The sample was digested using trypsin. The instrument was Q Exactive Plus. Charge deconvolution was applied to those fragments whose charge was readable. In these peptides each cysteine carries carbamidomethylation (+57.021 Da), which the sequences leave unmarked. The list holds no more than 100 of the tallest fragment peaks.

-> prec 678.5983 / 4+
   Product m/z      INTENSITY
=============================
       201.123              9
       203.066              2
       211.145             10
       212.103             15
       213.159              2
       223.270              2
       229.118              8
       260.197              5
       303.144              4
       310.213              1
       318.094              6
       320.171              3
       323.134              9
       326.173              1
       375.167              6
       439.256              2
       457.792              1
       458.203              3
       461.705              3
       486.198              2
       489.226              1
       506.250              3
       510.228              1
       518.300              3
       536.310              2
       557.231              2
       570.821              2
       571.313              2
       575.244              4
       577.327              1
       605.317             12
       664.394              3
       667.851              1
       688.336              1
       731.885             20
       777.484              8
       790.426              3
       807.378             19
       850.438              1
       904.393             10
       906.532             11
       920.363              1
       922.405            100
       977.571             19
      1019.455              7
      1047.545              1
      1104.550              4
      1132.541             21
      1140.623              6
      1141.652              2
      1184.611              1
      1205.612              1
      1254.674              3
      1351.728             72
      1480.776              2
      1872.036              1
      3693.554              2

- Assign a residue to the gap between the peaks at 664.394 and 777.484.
  A difference of 113.090 is observed; it matches leucine or isoleucine (L/I), residue mass 113.084.

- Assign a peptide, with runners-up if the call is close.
  YRWVSDDPLVEPNYAEIKEFLK - confident

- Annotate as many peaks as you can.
  201.123 = int. VE-CO, 203.066 = int. SD, 211.145 = int. PL, 212.103 = int. PN, 213.159 = int. LV, 229.118 = int. VE, 260.197 = y2, 303.144 = b2-NH3, 310.213 = int. PLV, 318.094 = int. SDD, 320.171 = b2, 326.173 = int. DPL, 375.167 = int. PNY, 439.256 = int. PLVE, 461.705 = b7++, 489.226 = b3-NH3, 506.250 = b3, 510.228 = b8++, 518.300 = y4-H2O, 536.310 = y4, 570.821 = y9++, 575.244 = int. PNYAE, 577.327 = a4, 605.317 = b4, 664.394 = y5, 667.851 = y11-NH3++, 731.885 = y12-H2O++, 777.484 = y6, 790.426 = y13++, 807.378 = b6, 904.393 = b7-H2O, 906.532 = y7, 922.405 = b7, 977.571 = y8, 1019.455 = b8, 1104.550 = a9, 1132.541 = b9, 1140.623 = y9, 1254.674 = y10, 1351.728 = y11, 1480.776 = y12